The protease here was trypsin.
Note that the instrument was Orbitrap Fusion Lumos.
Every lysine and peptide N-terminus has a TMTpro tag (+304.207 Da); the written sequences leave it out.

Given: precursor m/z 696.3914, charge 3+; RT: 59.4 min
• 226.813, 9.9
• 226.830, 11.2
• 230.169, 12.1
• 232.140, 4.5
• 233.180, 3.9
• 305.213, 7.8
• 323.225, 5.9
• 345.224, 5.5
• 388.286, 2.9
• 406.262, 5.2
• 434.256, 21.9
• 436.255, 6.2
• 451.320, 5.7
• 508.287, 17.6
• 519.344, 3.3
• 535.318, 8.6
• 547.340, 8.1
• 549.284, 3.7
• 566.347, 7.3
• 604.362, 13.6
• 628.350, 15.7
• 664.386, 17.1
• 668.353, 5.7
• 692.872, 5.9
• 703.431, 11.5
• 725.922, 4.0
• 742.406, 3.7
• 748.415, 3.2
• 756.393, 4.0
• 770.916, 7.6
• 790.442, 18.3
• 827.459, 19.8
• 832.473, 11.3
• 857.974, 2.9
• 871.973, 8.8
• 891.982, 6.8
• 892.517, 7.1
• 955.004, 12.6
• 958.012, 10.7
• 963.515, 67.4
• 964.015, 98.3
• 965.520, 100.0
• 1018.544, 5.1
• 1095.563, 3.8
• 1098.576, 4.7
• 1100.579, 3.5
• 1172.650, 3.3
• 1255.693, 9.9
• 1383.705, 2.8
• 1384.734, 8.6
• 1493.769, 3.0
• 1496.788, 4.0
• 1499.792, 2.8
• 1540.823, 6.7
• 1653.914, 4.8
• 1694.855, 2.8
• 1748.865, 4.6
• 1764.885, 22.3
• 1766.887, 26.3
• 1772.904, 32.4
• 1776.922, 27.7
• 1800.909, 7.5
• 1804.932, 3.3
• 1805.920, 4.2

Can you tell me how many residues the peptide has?
Number of residues: 13.

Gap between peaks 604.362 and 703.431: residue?
The observed gap, 99.069, agrees with the residue mass of valine (V), 99.068.

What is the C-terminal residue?
Arginine (R).

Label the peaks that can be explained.
y2 at 232.140; intact tag at 305.213; y3 at 345.224; a1 at 406.262; b1 at 434.256; y4 at 508.287; a2 at 519.344; y6^2+ at 535.318; b2 at 547.340; b3 at 604.362; y8^2+ at 628.350; y9^2+ at 692.872; b4 at 703.431; b8^2+ at 725.922; y10^2+ at 742.406; int(EGEK) at 748.415; y11^2+ at 770.916; b9^2+ at 790.442; y12^2+ at 827.459; b5 at 832.473; b10^2+ at 871.973; b7 at 1018.544; y8 at 1255.693; y9 at 1384.734; y11 at 1540.823; y12 at 1653.914

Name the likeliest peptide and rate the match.
ELGVEGEKEYLGR
Confidence: 0.99

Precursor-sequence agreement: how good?
That is an error of -1.5 ppm, since the calculated m/z is 696.3925.

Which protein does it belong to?
Alkyl hydroperoxide reductase, subunit F (ahpF, Q6MK91), residues 330 to 342.

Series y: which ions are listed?
y2, y3, y4, y6, y8, y9, y10, y11 and y12.

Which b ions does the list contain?
b1, b2, b3, b4, b5, b7, b8, b9 and b10.